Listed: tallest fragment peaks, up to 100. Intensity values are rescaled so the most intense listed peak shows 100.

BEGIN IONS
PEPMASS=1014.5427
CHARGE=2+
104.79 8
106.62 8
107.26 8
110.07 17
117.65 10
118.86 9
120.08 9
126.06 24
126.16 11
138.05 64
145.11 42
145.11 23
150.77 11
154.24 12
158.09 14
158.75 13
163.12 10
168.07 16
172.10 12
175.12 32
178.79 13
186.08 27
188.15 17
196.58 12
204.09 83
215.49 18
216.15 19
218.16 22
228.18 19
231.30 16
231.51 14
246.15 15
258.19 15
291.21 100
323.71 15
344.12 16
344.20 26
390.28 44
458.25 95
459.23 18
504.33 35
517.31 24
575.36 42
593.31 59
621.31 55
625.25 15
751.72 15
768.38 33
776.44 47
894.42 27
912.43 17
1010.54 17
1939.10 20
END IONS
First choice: (+144.10)-AQNYFGSINISNANVK(+144.10) (confident, 99%)
Modifications: an iTRAQ 4-plex tag on the N-terminus and an iTRAQ 4-plex tag on K16; Cleavages seen: 11 of 15; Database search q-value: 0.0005; From protein: Cystatin-8 (Cst8, P32766); Protein's organism: Mus musculus; Precursor neutral mass: 2027.071 Da; Order not shown by the fragments: G6-S7, I8-I10, S11-N12
Labelled peaks:
imm F	120.08
tag ion	145.11
a1	188.15
b1	216.15
y1	291.21
b2	344.20
y2	390.28
b3	458.25
y3	504.33
y4	575.36
a4	593.31
b4	621.31
b5	768.38
y6	776.44
b7-H2O	894.42
b7	912.43

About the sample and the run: The sample was sourced from Mus musculus. Conditions of this sample: material: sperm; itraq mix: Cmtm4 knockout and wild type. Enzymatic digestion was performed using trypsin. Acquisition was done on Q Exactive.